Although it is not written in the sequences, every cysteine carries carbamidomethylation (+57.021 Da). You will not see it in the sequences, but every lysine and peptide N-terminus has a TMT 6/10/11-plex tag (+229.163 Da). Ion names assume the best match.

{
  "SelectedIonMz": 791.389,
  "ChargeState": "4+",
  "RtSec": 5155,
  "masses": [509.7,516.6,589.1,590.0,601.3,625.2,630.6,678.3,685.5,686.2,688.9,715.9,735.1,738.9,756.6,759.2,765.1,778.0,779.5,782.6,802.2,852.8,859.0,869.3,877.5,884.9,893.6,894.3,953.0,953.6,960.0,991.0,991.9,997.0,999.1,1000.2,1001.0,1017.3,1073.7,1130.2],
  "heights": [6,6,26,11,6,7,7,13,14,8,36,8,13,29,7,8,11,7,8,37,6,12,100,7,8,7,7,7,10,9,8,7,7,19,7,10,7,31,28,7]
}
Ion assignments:
| m/z | ion |
|---|---|
| 589.1 | y5 |
| 802.2 | y7 +NV |
| 1017.3 | y10 +GGT |
| 869.3 | b7 |
| 688.9 | b11^2+ |
| 1073.7 | b17^2+ |
| 1000.2 | y18^2+ or y10-NH3 |
| 590.0 | y5 M+1 |
Likeliest peptide: GLLALGDYMNVQCHACIGGTNVGEDIR (90%)
Elemental formula: C130[13C]4H217N38[15N]O43S3 | Share of listed intensity explained: 27% | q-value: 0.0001 | Neutral mass: 3161.527 Da | Stretches of unproven order: G1-D7, Y8-V11, Q12-I17, G18-T20, N21-V22, G23-R27

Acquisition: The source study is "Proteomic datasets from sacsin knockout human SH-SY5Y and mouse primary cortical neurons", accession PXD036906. The sample under study is from Mus musculus. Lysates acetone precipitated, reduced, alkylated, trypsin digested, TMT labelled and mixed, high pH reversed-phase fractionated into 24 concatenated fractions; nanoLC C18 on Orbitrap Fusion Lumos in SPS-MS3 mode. Proteins were digested with trypsin. The data were collected using CID fragmentation. MS2 resolution: low (0.5 m/z tolerance).